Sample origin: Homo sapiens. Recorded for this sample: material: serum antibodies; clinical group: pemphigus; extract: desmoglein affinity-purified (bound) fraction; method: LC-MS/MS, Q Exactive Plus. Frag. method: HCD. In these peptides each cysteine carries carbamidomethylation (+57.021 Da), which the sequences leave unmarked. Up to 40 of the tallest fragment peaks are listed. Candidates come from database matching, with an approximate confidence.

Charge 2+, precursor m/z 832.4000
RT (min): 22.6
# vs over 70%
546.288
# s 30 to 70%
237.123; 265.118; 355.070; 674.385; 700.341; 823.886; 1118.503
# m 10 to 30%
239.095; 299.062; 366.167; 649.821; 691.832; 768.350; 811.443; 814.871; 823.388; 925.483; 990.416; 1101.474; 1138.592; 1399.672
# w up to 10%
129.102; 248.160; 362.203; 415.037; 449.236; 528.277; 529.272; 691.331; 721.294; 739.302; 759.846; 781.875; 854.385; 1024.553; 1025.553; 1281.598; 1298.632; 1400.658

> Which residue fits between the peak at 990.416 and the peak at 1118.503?
Subtraction gives 128.087, which matches the residue mass of lysine (K) (128.095).

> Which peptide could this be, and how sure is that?
TYTCNVNHKPSNTK
Reliability: almost certain, 99%

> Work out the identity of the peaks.
248.160: y2 | 362.203: y3 | 449.236: y4 | 546.288: y5 | 674.385: y6 | 811.443: y7 | 925.483: y8 | 1024.553: y9 | 1138.592: y10 | 1298.632: y11 | 649.821: y11++ | 1399.672: y12 | 700.341: y12++ | 781.875: y13++ | 265.118: b2 | 366.167: b3 | 739.302: b6 | 990.416: b8 | 1118.503: b9 | 129.102: y1-H2O | 528.277: y5-H2O | 1281.598: y11-NH3 | 691.331: y12-H2O++ | 691.832: y12-NH3++ | 721.294: b6-H2O | 1101.474: b9-NH3 | 237.123: a2 | 823.388: precursor-H2O++ | 823.886: precursor-NH3++ | 1025.553: y9 13C

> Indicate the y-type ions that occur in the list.
y2, y3, y4, y5, y6, y7, y8, y9, y10, y11, y12 and y13.

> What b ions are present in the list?
b2, b3, b6, b8 and b9.

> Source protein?
Immunoglobulin heavy constant gamma 3 (IGHG3, P01860), residues 80 to 93.

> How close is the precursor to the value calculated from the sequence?
The deviation from the calculated m/z of 832.3965 is +4.2 ppm.